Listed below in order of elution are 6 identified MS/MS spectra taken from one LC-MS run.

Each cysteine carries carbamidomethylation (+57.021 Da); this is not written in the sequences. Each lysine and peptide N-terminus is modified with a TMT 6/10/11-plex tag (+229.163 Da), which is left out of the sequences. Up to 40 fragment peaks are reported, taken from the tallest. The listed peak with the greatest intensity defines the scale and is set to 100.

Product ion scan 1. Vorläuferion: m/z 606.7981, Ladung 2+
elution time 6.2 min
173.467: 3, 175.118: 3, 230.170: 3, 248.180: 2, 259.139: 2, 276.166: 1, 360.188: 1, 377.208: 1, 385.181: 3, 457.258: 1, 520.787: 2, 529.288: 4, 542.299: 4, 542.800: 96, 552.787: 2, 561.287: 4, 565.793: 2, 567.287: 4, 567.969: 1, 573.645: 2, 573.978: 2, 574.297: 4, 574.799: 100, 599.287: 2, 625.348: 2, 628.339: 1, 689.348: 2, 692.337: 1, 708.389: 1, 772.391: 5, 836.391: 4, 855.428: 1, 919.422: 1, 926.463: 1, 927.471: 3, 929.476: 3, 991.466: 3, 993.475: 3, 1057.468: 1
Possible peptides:
  M(ox)GSPAM(ox)TTR	90%
Mods: oxidation on M1 and oxidation on M6; Elemental formula: C45[13C]4H86N13[15N]O17S2; Explained intensity: 46%; Bonds covered: 6 of 8; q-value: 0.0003
Peak labels: 175.118 (y1) | 230.170 (intact tag) | 259.139 (y2-NH3) | 276.166 (y2) | 360.188 (y3-NH3) | 377.208 (b1) | 457.258 (b3-CH4SO) | 574.799 (precursor-CH4SO(2+)) | 625.348 (b5-CH4SO) | 628.339 (y6-CH4SO) | 689.348 (b5) | 692.337 (y6) | 772.391 (y8-CH4SO) | 836.391 (b6) | 919.422 (b7-H2O)

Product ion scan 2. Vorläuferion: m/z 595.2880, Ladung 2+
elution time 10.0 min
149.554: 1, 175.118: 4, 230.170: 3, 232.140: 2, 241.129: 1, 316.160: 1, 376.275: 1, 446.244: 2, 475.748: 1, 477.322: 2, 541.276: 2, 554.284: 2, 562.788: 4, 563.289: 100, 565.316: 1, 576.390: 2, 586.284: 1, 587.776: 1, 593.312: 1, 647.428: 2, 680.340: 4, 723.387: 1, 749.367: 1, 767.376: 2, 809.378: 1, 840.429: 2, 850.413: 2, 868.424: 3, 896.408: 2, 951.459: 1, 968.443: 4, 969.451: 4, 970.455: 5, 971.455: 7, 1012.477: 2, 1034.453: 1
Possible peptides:
  SEFSSTM(ox)R	90%
Mods: oxidation on M7; Elemental formula: C46[13C]4H81N12[15N]O18S; Explained intensity: 72%; Bonds covered: 6 of 7; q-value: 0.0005
Peak labels: 175.118 (y1) | 230.170 (intact tag) | 446.244 (b2) | 563.289 (precursor-CH4SO(2+)) | 565.316 (a3) | 586.284 (precursor-H2O(2+)) | 593.312 (b3) | 680.340 (b4) | 749.367 (b5-H2O) | 767.376 (b5) | 809.378 (y7-CH4SO) | 840.429 (a6) | 850.413 (b6-H2O) | 868.424 (b6) | 951.459 (b7-CH4SO)

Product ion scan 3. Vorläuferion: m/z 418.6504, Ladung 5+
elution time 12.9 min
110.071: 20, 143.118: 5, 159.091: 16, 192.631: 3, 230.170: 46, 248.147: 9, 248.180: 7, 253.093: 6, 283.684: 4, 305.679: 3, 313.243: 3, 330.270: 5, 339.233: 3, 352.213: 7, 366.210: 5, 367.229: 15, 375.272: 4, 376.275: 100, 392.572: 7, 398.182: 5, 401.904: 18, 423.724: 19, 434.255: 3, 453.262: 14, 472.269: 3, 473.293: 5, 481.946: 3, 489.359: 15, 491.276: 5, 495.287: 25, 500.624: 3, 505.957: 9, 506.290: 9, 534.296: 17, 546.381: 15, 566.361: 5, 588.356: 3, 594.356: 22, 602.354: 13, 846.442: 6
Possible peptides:
  HQVHDKPGWGLK	99%
Mods: only the fixed ones; Elemental formula: C88[13C]12H156N23[15N]3O22; Explained intensity: 83%; Bonds covered: 11 of 11; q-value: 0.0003
Peak labels: 110.071 (Imm-H) | 159.091 (Imm-W) | 230.170 (intact tag) | 248.147 (b2(2+)) | 253.093 (int(HD)) | 339.233 (a1) | 366.210 (b4(2+)) | 367.229 (b1) | 376.275 (y1) | 398.182 (int(PGWG)) | 401.904 (b6(3+)) | 423.724 (b5(2+)) | 434.255 (b7(3+)) | 453.262 (b8(3+)) | 473.293 (int(DK)) | 489.359 (y2) | 495.287 (b2) | 534.296 (b10(3+)) | 546.381 (y3) | 566.361 (a3) | 594.356 (b3) | 602.354 (b6(2+)) | 846.442 (b5)

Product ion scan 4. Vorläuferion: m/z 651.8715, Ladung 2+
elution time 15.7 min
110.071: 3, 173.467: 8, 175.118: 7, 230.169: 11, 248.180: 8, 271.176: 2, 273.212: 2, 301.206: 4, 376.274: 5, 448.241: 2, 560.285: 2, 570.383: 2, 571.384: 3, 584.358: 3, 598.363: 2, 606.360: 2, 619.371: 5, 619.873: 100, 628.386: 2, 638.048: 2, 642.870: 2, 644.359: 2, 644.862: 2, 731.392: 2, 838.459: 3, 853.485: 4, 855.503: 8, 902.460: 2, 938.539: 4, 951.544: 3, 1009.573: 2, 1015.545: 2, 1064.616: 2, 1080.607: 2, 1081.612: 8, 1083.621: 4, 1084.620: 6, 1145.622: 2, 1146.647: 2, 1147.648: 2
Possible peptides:
  AM(ox)PNTAALIR	90%
Mods: oxidation on M2; Elemental formula: C53[13C]4H100N15[15N]O16S; Explained intensity: 64%; Bonds covered: 5 of 9; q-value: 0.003
Peak labels: 175.118 (y1) | 230.169 (intact tag) | 271.176 (y2-NH3) | 273.212 (a1) | 301.206 (b1) | 448.241 (b2) | 619.873 (precursor-CH4SO(2+)) | 642.870 (precursor-H2O(2+)) | 838.459 (b7-CH4SO) | 855.503 (y8) | 902.460 (b7) | 938.539 (y9-CH4SO) | 951.544 (b8-CH4SO) | 1015.545 (b8)

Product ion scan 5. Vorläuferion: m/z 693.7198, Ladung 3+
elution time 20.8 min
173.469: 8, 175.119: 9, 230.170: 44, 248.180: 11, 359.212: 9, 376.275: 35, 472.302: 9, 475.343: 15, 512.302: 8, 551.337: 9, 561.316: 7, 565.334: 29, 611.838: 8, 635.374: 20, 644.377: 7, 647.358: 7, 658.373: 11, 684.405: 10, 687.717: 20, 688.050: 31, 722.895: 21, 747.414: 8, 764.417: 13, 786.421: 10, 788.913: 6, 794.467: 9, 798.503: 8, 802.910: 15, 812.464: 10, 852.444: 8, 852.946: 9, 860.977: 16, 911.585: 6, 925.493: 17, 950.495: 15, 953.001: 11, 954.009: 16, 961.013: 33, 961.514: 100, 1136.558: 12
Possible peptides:
  ENLKGEWECVK	99%
Mods: only the fixed ones; Elemental formula: C84[13C]12H154N19[15N]3O26S; Explained intensity: 53%; Bonds covered: 8 of 10; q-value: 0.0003
Peak labels: 230.170 (intact tag) | 359.212 (b1) | 376.275 (y1) | 472.302 (b4(2+)) | 475.343 (y2) | 565.334 (b6(2+)) | 635.374 (y3) | 658.373 (b7(2+)) | 687.717 (precursor-H2O(3+)) | 688.050 (precursor-NH3(3+)) | 722.895 (b8(2+)) | 747.414 (y8(2+)) | 764.417 (y4) | 802.910 (b9(2+)) | 852.444 (b10(2+)) | 852.946 (b10(2+)+i) | 860.977 (y10(2+)) | 950.495 (y5) | 1136.558 (y7)

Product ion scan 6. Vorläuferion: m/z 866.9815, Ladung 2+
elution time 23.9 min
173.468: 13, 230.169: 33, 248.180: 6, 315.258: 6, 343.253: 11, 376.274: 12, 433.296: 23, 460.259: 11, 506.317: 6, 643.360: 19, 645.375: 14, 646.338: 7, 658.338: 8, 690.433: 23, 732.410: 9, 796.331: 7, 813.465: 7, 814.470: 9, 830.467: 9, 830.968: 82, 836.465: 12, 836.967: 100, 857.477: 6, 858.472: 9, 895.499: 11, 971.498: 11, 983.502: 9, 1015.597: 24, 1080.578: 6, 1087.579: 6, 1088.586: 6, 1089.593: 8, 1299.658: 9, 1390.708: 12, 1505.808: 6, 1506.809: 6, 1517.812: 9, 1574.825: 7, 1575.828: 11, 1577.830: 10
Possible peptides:
  IYFGQPTPVGAPTR	90%
Mods: only the fixed ones; Elemental formula: C78[13C]4H126N19[15N]O21; Explained intensity: 16%; Bonds covered: 4 of 13; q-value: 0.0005
Peak labels: 230.169 (intact tag) | 315.258 (a1) | 343.253 (b1) | 506.317 (b2) | 858.472 (precursor-NH3(2+)) | 895.499 (y9) | 1080.578 (y11) | 1390.708 (y13)
Probable second peptide in the scan: AGIGDVAWSPDGK (2+), giving 376.274 (y1) | 433.296 (y2) | 643.360 (b5) | 645.375 (y4) | 732.410 (y5) | 813.465 (b7) | 1088.586 (y8)

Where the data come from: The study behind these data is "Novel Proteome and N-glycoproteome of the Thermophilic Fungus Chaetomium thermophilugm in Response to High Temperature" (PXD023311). Taxonomy: Thermochaetoides thermophila. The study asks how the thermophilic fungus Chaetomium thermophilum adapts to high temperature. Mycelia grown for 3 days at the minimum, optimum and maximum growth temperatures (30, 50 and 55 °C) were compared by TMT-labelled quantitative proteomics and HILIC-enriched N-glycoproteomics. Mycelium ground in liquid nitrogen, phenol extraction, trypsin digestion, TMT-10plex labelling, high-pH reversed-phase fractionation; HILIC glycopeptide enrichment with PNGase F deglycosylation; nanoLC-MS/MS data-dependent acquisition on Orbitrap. Conditions of this sample: strain: CGMCC 3.17990; material: mycelium; medium: CCM medium; time: 3 days growth; temperature: 30, 50 and 55 °C mixed in one TMT set; fraction: 18. Enzyme used for proteolysis: trypsin. Acquisition: HCD on Q Exactive Plus.